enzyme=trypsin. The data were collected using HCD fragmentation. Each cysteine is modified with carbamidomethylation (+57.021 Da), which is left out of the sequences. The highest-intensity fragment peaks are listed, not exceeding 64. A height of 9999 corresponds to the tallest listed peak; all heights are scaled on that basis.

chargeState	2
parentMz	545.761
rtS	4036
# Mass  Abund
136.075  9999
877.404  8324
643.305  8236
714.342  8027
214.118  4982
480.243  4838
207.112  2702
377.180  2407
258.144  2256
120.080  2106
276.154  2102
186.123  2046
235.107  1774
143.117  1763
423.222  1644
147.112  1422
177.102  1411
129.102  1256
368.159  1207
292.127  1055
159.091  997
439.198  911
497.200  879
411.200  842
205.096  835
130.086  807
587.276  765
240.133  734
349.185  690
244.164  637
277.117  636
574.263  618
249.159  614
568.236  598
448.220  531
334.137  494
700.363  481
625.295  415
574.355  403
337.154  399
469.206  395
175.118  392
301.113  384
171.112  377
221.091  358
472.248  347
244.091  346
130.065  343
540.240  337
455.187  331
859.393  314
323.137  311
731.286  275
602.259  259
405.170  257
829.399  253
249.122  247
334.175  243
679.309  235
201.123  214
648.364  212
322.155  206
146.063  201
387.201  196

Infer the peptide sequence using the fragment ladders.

Charge 2+ and m/z 545.761 put the neutral mass of the precursor at 1089.507 Da.

The y series is read from the C-terminus and starts from water plus a proton (19.018):
y1 147.112: +128.094 = K
y2 276.154: +129.042 = E
y3 423.222: +147.068 = F
y4 480.243: +57.021 = G
y5 643.305: +163.062 = Y
y6 714.342: +71.037 = A
y7 877.404: +163.062 = Y
From: last y ion; to: whole peptide (MH+); difference: 213.11 = possibly G + R, or N + V (order not shown)

b series (read from the N-terminus; start 1.007, a proton):
b2 214.118: +213.111 = possibly G + R, or N + V (order not shown)
b3 377.180: +163.062 = Y
b4 448.220: +71.040 = A

Partial sequence: [gap 213.111]YAYGFEK.

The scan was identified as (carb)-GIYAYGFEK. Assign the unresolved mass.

213.111 = (carb)-GI (calculated 213.111)
The whole peptide comes to 1089.513 Da, against 1089.507 measured.

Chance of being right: 0.99
Ion assignments:
imm F	120.080
y1-18	129.102
y1-17	130.086
imm Y	136.075
y1	147.112
int. GF-28	177.102
a2	186.123
int. GF	205.096
int. YA-28	207.112
b2	214.118
int. YG	221.091
int. YA	235.107
int. FE-28	249.122
y2-18	258.144
y2	276.154
int. FE	277.117
int. AYG	292.127
y5^2+	322.155
int. GFE	334.137
a3	349.185
int. YGF	368.159
b3	377.180
y3	423.222
int. AYGF	439.198
b4	448.220
int. YAYG	455.187
y4	480.243
int. YGFE	497.200
y5-18	625.295
y5	643.305
y6	714.342
y7-18	859.393
y7	877.404